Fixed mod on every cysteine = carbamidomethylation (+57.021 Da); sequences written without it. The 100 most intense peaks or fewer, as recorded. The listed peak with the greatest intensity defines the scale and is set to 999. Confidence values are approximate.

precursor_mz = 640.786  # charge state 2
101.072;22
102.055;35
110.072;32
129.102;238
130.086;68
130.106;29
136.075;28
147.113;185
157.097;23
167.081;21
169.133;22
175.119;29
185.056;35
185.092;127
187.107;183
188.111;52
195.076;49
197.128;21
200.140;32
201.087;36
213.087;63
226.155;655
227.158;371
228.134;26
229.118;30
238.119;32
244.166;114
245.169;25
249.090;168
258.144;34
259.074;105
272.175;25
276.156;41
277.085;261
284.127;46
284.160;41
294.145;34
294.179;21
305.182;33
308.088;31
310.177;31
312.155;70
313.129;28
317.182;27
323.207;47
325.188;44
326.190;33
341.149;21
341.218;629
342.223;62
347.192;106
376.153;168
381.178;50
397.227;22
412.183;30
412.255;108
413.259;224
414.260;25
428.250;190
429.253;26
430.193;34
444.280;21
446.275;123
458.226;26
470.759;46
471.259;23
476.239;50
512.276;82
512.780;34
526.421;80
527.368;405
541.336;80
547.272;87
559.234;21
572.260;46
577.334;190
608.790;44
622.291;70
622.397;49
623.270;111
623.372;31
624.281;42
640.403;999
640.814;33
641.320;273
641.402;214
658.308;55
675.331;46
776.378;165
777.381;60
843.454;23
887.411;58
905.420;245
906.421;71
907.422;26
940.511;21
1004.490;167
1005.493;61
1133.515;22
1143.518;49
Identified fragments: 101.072 = imm(Q) | 102.055 = imm(E) | 129.102 = y1-H2O+ | 130.086 = y1-NH3+ | 130.106 = y1-H2O+ isotope | 147.113 = y1+ | 213.087 = b2-CH4SO+ | 249.090 = a2+ | 258.144 = y2-H2O+ | 259.074 = b2-H2O+ | 276.156 = y2+ | 277.085 = b2+ | 312.155 = b3-CH4SO+ | 347.192 = y3+ | 376.153 = b3+ | 430.193 = ETQA internal | 458.226 = y4-H2O+ | 476.239 = y4+ | 547.272 = y5+ | 608.790 = parent-CH4SO++ | 658.308 = y6-NH3+ | 675.331 = y6+ | 776.378 = y7+ | 777.381 = y7+ isotope | 887.411 = y8-H2O+ | 905.420 = y8+ | 906.421 = y8+ isotope | 907.422 = y8+ 2nd isotope | 1004.490 = y9+ | 1005.493 = y9+ isotope
Potential peptides: {"M[Oxidation]EVETQAEAEK": "99%"}
Mods: oxidation on M1
Calculated mass: 1279.5602 Da
Backbone bonds with an ion: 9 of 10
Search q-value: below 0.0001
Measured neutral mass: 1279.557 Da

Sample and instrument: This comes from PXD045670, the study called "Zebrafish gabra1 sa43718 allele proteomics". The sample was taken from Danio rerio. Sample details: material: whole brain homogenate. The digesting enzyme was trypsin. Instrument used: Q Exactive.